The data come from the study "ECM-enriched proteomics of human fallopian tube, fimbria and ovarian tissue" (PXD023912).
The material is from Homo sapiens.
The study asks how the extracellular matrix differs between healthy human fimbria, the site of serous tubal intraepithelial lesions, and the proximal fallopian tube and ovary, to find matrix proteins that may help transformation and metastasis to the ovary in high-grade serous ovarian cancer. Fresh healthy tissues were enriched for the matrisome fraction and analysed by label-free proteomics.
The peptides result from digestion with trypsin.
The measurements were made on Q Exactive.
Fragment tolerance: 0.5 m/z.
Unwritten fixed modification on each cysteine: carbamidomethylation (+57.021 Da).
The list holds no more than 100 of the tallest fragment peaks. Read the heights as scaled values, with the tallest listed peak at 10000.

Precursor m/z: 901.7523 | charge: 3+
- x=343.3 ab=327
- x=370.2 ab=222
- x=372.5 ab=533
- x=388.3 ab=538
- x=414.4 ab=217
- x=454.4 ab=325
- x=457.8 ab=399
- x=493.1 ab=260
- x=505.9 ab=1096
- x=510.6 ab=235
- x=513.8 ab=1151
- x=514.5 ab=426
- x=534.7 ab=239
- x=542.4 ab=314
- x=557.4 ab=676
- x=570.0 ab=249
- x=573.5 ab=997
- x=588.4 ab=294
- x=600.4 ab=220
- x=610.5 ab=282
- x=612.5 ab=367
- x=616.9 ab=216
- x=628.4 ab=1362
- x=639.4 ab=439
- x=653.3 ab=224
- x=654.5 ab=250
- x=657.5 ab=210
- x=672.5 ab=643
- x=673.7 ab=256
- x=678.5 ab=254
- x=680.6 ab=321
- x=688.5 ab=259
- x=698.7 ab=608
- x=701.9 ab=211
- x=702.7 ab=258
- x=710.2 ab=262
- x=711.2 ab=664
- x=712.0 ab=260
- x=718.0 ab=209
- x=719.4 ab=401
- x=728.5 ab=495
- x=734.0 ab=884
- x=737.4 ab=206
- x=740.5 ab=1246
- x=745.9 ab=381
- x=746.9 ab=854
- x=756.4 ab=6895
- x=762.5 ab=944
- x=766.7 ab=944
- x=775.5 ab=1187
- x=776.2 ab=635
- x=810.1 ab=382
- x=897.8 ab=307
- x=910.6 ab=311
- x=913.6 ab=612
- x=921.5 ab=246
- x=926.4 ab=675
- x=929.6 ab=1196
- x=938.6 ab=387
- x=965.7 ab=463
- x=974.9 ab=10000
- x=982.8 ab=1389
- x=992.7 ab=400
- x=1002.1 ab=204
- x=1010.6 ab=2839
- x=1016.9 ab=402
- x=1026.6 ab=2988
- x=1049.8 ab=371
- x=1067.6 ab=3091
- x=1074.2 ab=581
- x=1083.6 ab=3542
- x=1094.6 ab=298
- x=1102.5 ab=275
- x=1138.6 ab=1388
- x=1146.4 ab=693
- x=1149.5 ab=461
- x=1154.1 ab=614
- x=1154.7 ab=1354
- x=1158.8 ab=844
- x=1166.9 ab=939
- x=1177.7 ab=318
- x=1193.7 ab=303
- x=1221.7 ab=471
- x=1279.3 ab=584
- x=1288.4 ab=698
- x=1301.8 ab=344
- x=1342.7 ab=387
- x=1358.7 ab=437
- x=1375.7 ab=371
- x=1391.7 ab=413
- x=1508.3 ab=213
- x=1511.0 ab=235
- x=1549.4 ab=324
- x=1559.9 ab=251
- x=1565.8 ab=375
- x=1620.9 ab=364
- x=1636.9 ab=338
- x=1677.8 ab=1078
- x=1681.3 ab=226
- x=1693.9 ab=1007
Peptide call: GAP(+15.99)GDRGEPGPP(+15.99)GPAGFAGPP(+15.99)GADGQP(+15.99)GAK - 25% / GAP(+15.99)GDRGEP(+15.99)GPPGPAGFAGPP(+15.99)GADGQP(+15.99)GAK - 20% / GAP(+15.99)GDRGEPGPP(+15.99)GPAGFAGP(+15.99)P(+15.99)GADGQPGAK - 5% / GAP(+15.99)GDRGEP(+15.99)GPPGPAGFAGP(+15.99)P(+15.99)GADGQPGAK - 5%
The site of the modification is ambiguous.
Precursor neutral mass: 2702.235 Da
Annotated peaks, assuming the first: 388.3 y4; 573.5 y6; 688.5 y7; 929.6 y10; 1026.6 y11; 513.8 y11(2+); 1083.6 y12; 1154.7 y13; 1301.8 y14; 1358.7 y15; 974.9 y22(2+); 1067.6 y24(2+); 414.4 b5; 756.4 b8; 910.6 b10; 1177.7 b13; 701.9 b16(2+); 775.5 b17(2+); 1620.9 b18; 1677.8 b19; 1094.6 b25(2+); 1158.8 b26(2+); 1565.8 y18-18; 766.7 b17-18(2+)